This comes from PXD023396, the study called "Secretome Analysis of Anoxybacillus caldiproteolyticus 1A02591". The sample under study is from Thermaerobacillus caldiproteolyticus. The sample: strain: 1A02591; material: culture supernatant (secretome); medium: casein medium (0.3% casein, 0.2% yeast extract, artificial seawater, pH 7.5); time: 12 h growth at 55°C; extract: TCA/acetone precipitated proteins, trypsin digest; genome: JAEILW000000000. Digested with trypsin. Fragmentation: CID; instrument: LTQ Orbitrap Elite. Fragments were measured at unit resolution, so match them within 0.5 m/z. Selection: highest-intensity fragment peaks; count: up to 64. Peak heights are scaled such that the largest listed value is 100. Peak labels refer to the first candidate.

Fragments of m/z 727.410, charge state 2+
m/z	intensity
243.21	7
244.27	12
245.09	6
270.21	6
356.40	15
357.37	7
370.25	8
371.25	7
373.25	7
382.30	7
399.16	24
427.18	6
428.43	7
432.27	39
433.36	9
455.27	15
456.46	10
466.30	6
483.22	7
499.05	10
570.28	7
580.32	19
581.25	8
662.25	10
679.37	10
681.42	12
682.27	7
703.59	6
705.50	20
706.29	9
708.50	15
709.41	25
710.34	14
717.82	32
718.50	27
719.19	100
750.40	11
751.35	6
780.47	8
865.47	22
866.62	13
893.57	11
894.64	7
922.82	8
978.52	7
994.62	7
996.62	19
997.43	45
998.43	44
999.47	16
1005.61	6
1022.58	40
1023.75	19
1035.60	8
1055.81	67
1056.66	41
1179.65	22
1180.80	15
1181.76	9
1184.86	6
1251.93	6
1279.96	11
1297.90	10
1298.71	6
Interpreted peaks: 432.27 y4 | 1055.81 y10 | 1297.90 y12 | 270.21 b2 | 399.16 b3 | 681.42 b6 | 780.47 b7 | 893.57 b8 | 1022.58 b9 | 382.30 b3-17 | 1005.61 b9-17 | 994.62 a9 | 718.50 prec-18(2+) | 433.36 y4 M+1 | 894.64 b8 M+1 | 1023.75 b9 M+1 | 1056.66 y10 M+1 | 1298.71 y12 M+1
Peptide: RLEPGQVLEGTVR [99%]
Monoisotopic mass: 1452.8049 Da | Bonds covered: 7 of 12 | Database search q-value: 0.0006 | Residues the ladder does not order: P4-Q6, G10-R13